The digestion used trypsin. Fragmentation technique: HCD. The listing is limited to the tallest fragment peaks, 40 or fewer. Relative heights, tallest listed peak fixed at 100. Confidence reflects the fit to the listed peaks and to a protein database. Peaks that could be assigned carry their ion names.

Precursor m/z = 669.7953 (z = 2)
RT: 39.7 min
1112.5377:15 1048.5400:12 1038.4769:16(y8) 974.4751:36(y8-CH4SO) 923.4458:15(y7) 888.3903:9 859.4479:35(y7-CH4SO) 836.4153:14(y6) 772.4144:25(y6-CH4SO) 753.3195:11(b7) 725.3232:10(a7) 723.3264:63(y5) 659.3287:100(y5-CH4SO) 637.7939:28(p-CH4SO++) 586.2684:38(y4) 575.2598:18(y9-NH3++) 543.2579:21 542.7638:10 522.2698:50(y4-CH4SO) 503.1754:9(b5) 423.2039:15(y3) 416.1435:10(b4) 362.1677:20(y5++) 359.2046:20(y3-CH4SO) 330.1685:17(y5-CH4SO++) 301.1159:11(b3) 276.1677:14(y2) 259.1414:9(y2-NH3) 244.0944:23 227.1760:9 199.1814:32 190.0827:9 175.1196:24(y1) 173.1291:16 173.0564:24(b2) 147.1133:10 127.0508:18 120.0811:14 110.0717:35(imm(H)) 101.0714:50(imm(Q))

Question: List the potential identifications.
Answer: GDQDSIHYM[Oxidation]TR
Estimated confidence: secure, 99%
Also possible: none in contention

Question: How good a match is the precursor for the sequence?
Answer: Against the calculated m/z of 669.7908, the error is +6.7 ppm.